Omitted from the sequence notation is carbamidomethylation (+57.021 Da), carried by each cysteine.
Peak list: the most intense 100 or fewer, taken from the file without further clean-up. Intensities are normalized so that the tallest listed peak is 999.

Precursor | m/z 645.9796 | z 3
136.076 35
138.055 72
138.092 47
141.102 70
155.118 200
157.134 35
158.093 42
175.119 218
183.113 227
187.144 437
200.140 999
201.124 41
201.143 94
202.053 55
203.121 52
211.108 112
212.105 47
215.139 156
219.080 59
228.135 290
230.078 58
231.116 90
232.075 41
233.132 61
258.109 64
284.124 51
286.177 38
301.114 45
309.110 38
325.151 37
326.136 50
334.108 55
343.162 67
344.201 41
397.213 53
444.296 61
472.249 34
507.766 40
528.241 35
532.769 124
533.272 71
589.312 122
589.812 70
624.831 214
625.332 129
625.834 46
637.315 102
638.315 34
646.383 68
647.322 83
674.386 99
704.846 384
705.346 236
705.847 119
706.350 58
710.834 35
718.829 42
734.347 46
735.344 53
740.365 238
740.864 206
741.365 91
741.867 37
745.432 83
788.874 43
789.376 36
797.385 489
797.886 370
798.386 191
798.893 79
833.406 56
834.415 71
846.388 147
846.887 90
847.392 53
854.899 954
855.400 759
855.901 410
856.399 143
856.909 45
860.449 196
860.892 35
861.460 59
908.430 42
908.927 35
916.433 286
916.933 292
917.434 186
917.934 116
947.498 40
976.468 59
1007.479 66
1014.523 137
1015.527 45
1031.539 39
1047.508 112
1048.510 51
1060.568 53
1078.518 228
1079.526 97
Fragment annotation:
- 200.140: a2
- 854.899: y15^2+
- 855.400: y15^2+ isotope
- 797.385: y14^2+
- 855.901: y15^2+ 2nd isotope
- 704.846: y12^2+
- 797.886: y14^2+ isotope
- 228.135: b2
- 740.365: y13^2+
- 705.346: y12^2+ isotope
- 175.119: y1
- 624.831: y11^2+
- 740.864: y13^2+ isotope
- 798.386: y14^2+ 2nd isotope
- 846.388: y15-NH3^2+
- 856.399: y15^2+ 3rd isotope
- 625.332: y11^2+ isotope
- 532.769: y9^2+
- 589.312: y10^2+
- 705.847: y12^2+ 2nd isotope
- 1047.508: y9-NH3
- 211.108: b2-NH3
- 637.315: y5
- 201.143: a2 isotope
- 741.365: y13^2+ 2nd isotope
- 846.887: y15-NH3^2+ isotope
- 798.893: y14^2+ 3rd isotope
- 533.272: y9^2+ isotope
- 589.812: y10^2+ isotope
- 343.162: b3
- 976.468: y8-NH3
- 230.078: internal-DN
- 706.350: y12^2+ 3rd isotope
- 847.392: y15-NH3^2+ 2nd isotope
- 397.213: y6^2+
- 1048.510: y9-NH3 isotope
- 326.136: b3-NH3
- 625.834: y11^2+ 2nd isotope
- 301.114: internal-DNA
- 788.874: y14-NH3^2+
- 158.093: y1-NH3
- 232.075: internal-AC
- 741.867: y13^2+ 3rd isotope
- 325.151: b3-H2O
- 789.376: y14-NH3^2+ isotope
- 528.241: b5
- 136.076: immonium Y
- 638.315: y5 isotope
Rank 1: NLDNACAIAAERPAYMR - secure, 99%
Molecular formula: C80H130N26O26S2; Error: +4.1 ppm; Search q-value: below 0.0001; Protein: Transglycosylase SLT domain-containing protein (Pden_2668, A1B5G1); Location: 27-43; Taxon: Paracoccus denitrificans; Observed mass: 1934.917 Da; Residues the ladder does not order: N1-L2, A9-E11, P13-M16

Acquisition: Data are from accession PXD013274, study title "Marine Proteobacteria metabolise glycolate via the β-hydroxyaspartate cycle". The sample analysed here came from Paracoccus denitrificans PD1222. Sample details: strain: PD1222; material: cells; time: mid-exponential phase; extract: SDS lysate, tryptic peptides (SP3). Protease: trypsin. Data were collected on Q Exactive.